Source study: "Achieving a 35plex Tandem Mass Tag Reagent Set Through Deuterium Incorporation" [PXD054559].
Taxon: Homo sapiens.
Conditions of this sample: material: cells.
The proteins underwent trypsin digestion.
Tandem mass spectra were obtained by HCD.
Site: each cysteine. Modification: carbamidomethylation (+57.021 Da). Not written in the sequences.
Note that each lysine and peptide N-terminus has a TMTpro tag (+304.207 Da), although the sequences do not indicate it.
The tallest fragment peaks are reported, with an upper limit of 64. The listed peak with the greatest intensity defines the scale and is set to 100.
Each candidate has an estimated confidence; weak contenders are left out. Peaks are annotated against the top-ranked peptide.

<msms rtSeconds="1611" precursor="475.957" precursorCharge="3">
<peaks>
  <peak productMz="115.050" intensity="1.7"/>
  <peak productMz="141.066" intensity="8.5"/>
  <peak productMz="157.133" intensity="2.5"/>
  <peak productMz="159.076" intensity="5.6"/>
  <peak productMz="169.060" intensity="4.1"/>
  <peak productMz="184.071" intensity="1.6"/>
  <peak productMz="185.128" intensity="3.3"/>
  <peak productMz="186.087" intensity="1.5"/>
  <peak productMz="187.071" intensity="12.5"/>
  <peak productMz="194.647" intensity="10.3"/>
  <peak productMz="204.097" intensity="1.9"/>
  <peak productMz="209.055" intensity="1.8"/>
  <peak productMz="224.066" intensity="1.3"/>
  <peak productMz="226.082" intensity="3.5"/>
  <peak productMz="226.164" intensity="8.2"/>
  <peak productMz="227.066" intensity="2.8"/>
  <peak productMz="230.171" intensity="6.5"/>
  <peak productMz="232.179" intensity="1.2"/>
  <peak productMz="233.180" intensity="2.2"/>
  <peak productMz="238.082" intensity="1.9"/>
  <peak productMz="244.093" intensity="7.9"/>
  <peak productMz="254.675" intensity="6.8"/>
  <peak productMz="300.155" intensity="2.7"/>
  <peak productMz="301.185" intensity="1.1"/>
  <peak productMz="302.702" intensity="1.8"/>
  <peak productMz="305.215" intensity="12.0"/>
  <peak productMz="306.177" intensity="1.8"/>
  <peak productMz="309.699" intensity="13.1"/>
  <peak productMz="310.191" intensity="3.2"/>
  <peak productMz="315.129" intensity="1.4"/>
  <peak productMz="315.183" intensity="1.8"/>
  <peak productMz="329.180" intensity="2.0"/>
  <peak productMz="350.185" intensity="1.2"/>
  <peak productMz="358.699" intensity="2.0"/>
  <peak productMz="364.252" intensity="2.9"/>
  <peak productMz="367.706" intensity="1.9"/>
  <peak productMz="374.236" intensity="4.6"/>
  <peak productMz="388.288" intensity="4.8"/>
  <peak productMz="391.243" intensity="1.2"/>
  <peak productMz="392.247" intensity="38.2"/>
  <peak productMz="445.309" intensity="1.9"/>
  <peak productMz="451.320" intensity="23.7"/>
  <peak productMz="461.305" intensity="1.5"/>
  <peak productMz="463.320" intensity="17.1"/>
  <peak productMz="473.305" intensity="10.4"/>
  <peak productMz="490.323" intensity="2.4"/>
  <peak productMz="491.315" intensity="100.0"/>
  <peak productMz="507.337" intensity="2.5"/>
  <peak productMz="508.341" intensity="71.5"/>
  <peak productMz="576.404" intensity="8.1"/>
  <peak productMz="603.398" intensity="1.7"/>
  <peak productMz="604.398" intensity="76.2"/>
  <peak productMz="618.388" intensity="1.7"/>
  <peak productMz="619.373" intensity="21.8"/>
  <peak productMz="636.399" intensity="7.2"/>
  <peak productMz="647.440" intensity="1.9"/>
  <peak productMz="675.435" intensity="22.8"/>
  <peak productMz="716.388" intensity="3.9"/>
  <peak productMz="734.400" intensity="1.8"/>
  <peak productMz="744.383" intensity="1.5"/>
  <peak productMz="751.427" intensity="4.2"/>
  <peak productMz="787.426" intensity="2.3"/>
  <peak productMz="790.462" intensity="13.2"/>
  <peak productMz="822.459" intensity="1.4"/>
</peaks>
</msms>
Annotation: 157.13 [int(LA-CO)], 159.08 [int(AD-CO)], 185.13 [int(LA)], 186.09 [int(QG)], 187.07 [int(AD)], 226.16 [y1++], 244.09 [int(DQ)], 254.68 [y2++], 300.16 [int(LAD)], 305.22 [cleaved tag], 310.19 [y3-NH3++], 315.13 [int(ADQ)], 364.25 [a1], 367.71 [y4-NH3++], 392.25 [b1], 451.32 [y1], 463.32 [a2], 473.31 [b2-H2O], 491.32 [b2], 508.34 [y2], 576.40 [a3], 604.40 [b3], 618.39 [y3-H2O], 619.37 [y3-NH3], 636.40 [y3], 647.44 [a4], 675.44 [b4], 734.40 [y4-NH3], 751.43 [y4], 790.46 [b5], 822.46 [y5]
Putative peptide: SVLADQGK
Confidence: high
PTMs: only the fixed ones | Formula: C50[13C]14H110N12[15N]4O19 | Theoretical neutral mass: 1424.8484 Da | Share of listed intensity explained: 83% | Bond coverage: 7 of 7 | Protein: Bcl-2-associated transcription factor 1 (BCLAF1, Q9NYF8) | Location: 414-421 | Organism: Homo sapiens